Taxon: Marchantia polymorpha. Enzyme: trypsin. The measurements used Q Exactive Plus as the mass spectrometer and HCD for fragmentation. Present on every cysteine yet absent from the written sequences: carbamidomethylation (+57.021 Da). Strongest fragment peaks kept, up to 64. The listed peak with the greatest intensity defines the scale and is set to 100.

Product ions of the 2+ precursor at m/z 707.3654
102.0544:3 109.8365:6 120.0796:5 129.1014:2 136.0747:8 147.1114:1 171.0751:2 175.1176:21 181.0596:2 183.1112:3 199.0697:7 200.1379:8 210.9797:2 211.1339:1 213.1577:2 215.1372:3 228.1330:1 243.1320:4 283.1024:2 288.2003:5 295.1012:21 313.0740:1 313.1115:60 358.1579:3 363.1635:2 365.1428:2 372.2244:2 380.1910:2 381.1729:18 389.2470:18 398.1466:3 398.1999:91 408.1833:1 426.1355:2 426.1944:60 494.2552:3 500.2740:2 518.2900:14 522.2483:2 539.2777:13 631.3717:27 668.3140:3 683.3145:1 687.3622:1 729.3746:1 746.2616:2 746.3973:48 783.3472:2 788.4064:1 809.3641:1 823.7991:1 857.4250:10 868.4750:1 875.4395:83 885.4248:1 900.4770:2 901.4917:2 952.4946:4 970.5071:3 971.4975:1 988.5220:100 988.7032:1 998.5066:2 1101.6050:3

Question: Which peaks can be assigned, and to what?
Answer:
mz,ion
175.12,y1 +R
288.20,y2 +L
389.25,y3 +T
518.29,y4 +E
631.37,y5 +L
746.40,y6 +D
875.44,y7 +E
988.52,y8 +L
1101.61,y9 +I
199.07,b2 +[-17.0265]-QS
313.11,b3 +N
426.19,b4 +I
539.28,b5 +L
668.31,b6 +E
783.35,b7 +D
372.22,y3-NH3
500.27,y4-H2O
729.37,y6-NH3
857.43,y7-H2O
970.51,y8-H2O
971.50,y8-NH3
181.06,b2-H2O
295.10,b3-H2O
408.18,b4-H2O
522.25,b5-NH3
171.08,a2
398.20,a4
200.14,NI-CO internal
215.14,TL internal
228.13,NI internal
243.13,LE internal
358.16,LED internal
102.05,imm. E

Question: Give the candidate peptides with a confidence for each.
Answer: [-17.0265]-QSNILEDLETLR (confidence 0.99)

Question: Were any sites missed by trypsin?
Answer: No, none.

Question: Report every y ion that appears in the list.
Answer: y1, y2, y3, y4, y5, y6, y7, y8 and y9.

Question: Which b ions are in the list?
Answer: b2, b3, b4, b5, b6 and b7.